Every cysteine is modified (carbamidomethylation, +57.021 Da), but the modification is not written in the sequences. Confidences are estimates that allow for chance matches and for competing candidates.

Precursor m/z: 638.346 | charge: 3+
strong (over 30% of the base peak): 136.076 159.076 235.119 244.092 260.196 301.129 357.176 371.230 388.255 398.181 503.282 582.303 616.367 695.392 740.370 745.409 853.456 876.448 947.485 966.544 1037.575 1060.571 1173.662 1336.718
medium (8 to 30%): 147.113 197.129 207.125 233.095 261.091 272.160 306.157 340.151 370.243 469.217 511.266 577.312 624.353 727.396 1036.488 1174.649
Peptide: TGIAPHYILAMELDQLK
Estimated confidence: secure, 99%
Other contenders: none close
Chemical formula: C87H141N21O25S | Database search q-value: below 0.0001 | Organism: Streptococcus mutans | Order not fixed by the main ion series: T1-G2, A4-H6
Marked peaks:
136.076 immonium Y
147.113 y1
159.076 b2
207.125 internal PH-CO
233.095 internal ME-CO
235.119 internal PH
244.092 internal DQ
260.196 y2
261.091 internal ME
272.160 b3
301.129 internal HY
306.157 internal APH
357.176 internal LDQ
370.243 y3-H2O
371.230 y3-NH3
388.255 y3
398.181 internal PHY
469.217 internal APHY
503.282 y4
511.266 internal PHYI
577.312 b6
616.367 y5
624.353 internal PHYIL
695.392 internal PHYILA
727.396 y6-H2O
740.370 b7
745.409 y6
853.456 b8
876.448 y7
947.485 y8
966.544 b9
1037.575 b10
1060.571 y9
1173.662 y10
1336.718 y11

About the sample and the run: The sample under study is from Streptococcus mutans serotype C. Conditions of this sample: material: cytoplasmic membrane; medium: Terleckyj defined medium; genotype: srtA deletion. Protease: trypsin. These spectra were measured on Q Exactive HF.